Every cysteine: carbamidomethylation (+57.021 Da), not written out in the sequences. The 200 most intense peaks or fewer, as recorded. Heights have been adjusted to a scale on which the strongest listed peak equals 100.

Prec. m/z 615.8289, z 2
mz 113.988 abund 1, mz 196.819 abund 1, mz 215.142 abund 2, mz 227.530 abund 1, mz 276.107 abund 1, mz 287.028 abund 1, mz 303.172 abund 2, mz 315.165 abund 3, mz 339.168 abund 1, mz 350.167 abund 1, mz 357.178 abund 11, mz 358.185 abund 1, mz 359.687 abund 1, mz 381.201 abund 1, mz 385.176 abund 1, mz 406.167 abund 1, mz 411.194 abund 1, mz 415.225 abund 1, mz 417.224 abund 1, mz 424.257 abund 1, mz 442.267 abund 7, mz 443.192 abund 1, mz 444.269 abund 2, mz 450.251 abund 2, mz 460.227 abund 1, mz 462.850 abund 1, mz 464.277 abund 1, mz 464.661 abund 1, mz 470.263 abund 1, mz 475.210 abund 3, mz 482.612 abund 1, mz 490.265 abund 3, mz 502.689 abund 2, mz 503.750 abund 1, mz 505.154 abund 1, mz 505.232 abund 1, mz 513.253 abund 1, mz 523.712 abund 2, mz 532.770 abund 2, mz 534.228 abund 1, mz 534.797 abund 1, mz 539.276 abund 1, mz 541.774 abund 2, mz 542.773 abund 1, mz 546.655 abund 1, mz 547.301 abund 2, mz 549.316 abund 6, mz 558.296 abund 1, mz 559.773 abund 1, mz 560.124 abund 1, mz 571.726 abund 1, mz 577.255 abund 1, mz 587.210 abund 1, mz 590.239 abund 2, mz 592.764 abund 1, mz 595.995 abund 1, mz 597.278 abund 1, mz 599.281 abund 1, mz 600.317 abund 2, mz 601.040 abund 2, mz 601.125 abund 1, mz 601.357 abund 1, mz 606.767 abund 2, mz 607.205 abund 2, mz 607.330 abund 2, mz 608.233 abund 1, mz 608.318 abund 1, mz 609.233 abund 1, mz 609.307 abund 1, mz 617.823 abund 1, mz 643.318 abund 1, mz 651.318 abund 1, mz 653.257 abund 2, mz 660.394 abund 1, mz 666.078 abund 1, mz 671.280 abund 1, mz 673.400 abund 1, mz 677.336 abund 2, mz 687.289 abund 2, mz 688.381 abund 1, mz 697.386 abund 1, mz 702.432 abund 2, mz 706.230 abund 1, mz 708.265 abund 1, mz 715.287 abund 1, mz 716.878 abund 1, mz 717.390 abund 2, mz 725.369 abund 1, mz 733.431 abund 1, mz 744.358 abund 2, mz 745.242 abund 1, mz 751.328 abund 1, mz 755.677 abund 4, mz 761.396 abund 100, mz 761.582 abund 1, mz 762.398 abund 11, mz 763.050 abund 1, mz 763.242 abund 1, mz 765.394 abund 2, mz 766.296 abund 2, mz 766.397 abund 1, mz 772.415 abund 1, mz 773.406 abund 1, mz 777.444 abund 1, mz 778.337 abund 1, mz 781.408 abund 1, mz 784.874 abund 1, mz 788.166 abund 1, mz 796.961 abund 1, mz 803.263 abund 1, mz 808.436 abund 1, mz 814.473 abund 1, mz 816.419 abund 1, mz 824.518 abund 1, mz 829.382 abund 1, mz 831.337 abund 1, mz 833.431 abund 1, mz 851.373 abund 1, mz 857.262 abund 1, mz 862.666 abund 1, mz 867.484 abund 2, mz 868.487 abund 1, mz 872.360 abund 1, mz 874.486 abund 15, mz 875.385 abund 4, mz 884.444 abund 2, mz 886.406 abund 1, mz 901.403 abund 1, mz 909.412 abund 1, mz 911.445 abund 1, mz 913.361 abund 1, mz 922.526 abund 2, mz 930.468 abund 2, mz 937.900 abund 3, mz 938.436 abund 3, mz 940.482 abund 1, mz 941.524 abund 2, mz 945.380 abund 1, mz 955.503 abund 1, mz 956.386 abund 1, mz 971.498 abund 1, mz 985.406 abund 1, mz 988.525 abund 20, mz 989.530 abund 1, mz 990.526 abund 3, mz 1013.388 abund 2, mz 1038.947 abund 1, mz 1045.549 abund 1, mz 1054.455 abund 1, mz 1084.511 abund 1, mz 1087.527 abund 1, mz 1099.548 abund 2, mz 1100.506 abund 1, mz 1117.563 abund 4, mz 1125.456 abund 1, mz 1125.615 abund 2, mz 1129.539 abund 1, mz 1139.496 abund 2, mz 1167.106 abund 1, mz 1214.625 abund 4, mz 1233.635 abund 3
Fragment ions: 303.172 (y2 +QR); 450.251 (y3 +F); 549.316 (y4 +V); 761.396 (y6 +PD); 381.201 (y6^2); 874.486 (y7 +L); 988.525 (y8 +N); 1117.563 (y9 +E); 357.178 (b3 +LEN); 470.263 (b4 +L); 781.408 (b7 +PDV); 744.358 (y6-NH3); 971.498 (y8-NH3); 1099.548 (y9-H2O); 339.168 (b3-H2O); 911.445 (b8-NH3); 215.142 (a2); 442.267 (a4); 358.185 (b3 isotope); 762.398 (y6 isotope); 989.530 (y8 isotope)
Proposed sequence: LENLPDVFQR
P(correct): 99%
Modified residues: none; Calculated mass: 1229.6404 Da; Error: +2.3 ppm; Matched intensity: 52%; Backbone bonds with an ion: 7 of 9; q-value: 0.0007; Measured neutral mass: 1229.643 Da

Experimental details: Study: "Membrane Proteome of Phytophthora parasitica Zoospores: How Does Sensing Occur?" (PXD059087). The sample derives from Phytophthora nicotianae. Recorded for this sample: material: zoospore cell body membrane fraction; time: zoospore stage; medium: V8 liquid medium, then 2% water agar for 7 days, zoospores released in water; extract: membrane-enriched (Mem-PER), SDS-PAGE gel band in-gel tryptic digest. Digestion: trypsin. The measurements were made on timsTOF Pro.